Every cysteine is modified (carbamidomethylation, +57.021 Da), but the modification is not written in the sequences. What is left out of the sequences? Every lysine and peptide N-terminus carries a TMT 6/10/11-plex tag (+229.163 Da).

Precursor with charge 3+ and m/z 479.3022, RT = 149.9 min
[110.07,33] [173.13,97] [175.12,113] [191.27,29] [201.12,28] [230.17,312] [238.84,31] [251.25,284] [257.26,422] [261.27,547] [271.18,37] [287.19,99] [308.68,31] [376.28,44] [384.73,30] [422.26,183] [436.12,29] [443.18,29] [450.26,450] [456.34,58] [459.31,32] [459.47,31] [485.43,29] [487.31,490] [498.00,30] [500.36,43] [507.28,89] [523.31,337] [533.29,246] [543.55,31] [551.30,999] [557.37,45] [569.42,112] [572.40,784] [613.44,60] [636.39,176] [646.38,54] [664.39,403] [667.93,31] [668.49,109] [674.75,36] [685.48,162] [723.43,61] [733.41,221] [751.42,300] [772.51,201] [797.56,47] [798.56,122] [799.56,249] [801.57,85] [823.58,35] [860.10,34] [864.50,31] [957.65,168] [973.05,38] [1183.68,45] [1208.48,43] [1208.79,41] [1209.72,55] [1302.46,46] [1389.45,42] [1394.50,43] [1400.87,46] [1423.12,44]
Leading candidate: GYTLSLLT(-18.01)K
Confidence: 0.85
Next best: anything else - 0.15
Precursor error: -0.3 ppm
Matched intensity: 57%
Bonds covered: 8 of 8
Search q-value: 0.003
Protein's organism: Mytilus galloprovincialis
Matched peaks:
y1	376.28
y2	459.31
y3	572.40
y4	685.48
y5	772.51
b1	287.19
b2	450.26
b3	551.30
b4	664.39
b5	751.42
b6	864.50
b3-18	533.29
b4-18	646.38
b5-18	733.41
a2	422.26
a3	523.31
a4	636.39
a5	723.43
int. LS-28	173.13
int. LS	201.12
cleaved tag	230.17

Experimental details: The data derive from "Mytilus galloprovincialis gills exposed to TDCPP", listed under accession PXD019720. The analysed material came from Mytilus galloprovincialis. Sample details: run type: fraction series; material: gills; mixed conditions: control, solvent control (acetone) and TDCPP 10 µg/L at 7 and 28 days; extract: high pH reversed-phase peptide fraction; fraction: fraction 8. Enzyme: trypsin. The spectra were recorded on LTQ Orbitrap Elite.